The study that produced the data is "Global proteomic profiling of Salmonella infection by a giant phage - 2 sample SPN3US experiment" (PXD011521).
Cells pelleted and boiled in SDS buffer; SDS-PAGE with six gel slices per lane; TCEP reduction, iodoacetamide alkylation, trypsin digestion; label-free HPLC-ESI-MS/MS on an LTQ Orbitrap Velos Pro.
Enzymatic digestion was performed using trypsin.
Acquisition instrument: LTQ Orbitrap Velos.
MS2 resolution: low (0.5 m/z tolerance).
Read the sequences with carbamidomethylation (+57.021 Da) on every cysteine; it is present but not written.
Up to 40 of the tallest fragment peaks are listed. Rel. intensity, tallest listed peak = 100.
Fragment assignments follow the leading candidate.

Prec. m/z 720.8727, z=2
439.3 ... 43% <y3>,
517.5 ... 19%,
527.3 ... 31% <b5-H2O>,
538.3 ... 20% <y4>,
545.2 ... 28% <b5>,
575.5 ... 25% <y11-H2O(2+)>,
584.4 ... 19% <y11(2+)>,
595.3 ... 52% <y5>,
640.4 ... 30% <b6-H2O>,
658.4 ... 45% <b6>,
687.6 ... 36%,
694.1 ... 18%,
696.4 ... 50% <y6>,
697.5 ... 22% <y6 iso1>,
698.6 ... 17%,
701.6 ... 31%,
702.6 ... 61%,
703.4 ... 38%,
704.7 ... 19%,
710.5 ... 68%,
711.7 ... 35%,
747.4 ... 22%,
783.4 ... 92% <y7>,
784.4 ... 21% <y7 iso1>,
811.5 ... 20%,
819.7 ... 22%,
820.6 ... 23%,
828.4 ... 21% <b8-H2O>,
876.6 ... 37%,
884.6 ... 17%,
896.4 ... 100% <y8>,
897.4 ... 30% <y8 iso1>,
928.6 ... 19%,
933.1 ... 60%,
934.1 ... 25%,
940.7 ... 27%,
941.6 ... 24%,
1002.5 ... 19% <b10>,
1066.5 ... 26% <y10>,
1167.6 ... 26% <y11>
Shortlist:
1. SWTGILSTGVTYR, 0.99
Mass error: -7.0 ppm
Bonds covered: 8 of 12
Measured neutral mass: 1439.731 Da
Order not fixed by the main ion series: S1-W2, G4-I5, T11-R13